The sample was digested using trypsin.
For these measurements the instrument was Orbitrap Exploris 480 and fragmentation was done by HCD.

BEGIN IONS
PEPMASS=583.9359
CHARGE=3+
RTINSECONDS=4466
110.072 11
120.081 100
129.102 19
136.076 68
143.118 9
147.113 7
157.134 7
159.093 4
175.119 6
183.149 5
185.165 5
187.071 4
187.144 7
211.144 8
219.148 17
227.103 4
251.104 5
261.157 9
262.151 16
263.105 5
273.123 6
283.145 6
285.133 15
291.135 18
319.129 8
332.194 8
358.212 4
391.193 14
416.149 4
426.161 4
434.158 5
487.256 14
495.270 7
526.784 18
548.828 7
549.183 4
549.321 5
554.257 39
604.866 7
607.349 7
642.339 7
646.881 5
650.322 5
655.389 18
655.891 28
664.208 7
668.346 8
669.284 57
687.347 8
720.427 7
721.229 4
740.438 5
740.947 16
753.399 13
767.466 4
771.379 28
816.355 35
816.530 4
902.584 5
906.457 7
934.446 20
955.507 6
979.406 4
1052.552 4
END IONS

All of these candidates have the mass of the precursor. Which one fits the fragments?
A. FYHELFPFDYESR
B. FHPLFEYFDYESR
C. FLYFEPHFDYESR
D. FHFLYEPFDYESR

B; FHPLFEYFDYESR.

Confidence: high, 99%
Peak labels: 175.119 [y1 +R] | 262.151 [y2 +S] | 391.193 [y3 +E] | 554.257 [y4 +Y] | 669.284 [y5 +D] | 816.355 [y6 +F] | 979.406 [y7 +Y] | 285.133 [b2 +FH] | 495.270 [b4 +PL] | 642.339 [b5 +F] | 771.379 [b6 +E] | 934.446 [b7 +Y] | 183.149 [int(PL-28)] | 211.144 [int(PL)] | 261.157 [int(LF)] | 358.212 [int(PLF)] | 487.256 [int(PLFE)] | 650.322 [int(PLFEY)] | 110.072 [immonium H] | 120.081 [immonium F] | 136.076 [immonium Y]